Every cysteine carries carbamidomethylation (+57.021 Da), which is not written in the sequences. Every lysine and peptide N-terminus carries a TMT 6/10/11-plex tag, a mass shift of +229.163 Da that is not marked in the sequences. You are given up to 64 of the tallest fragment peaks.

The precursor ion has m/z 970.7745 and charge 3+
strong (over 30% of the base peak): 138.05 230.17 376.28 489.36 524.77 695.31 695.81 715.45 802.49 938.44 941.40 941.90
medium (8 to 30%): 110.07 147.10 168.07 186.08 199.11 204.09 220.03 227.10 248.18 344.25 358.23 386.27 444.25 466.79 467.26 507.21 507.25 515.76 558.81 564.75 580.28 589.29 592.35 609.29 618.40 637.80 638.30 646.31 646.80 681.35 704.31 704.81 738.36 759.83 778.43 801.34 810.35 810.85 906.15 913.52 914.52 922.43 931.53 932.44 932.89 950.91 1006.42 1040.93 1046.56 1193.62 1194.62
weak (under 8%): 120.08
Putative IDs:
1) RHS(+79.97)WHDEDDETFDESPELK (confident)
Modified residues: phosphorylation on S3 | Elemental formula: C117[13C]8H183N30[15N]2O46P | Monoisotopic mass: 2909.2911 Da | Mass error: +3.6 ppm | Cleavages seen: 10 of 18 | From protein: Protein piccolo (Pclo, Q9QYX7) | Location: 1561-1579 | Measured neutral mass: 2909.302 Da | Stretches of unproven order: H2-D6, E7-T11
Matched peaks: 376.28 y1, 489.36 y2, 618.40 y3, 715.45 y4, 358.23 y4++, 802.49 y5, 931.53 y6, 1046.56 y7, 1193.62 y8, 386.27 b1, 564.75 b6++, 913.52 y6-H2O, 592.35 b3-H3PO4, 778.43 b4-H3PO4, 515.76 b6-H3PO4++, 580.28 b7-H3PO4++, 637.80 b8-H3PO4++, 695.31 b9-H3PO4++, 759.83 b10-H3PO4++, 810.35 b11-H3PO4++, 941.40 b13-H3PO4++, 199.11 PE-CO internal, 227.10 PE internal, 110.07 imm(H), 120.08 imm(F), 230.17 intact tag, 695.81 b9-H3PO4++ iso1, 810.85 b11-H3PO4++ iso1, 914.52 y6-H2O iso1, 941.90 b13-H3PO4++ iso1, 1194.62 y8 iso1

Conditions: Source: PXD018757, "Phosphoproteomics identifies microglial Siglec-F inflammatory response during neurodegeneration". The biological material was derived from Mus musculus. Proteins were digested with trypsin. MS/MS fragmentation: HCD.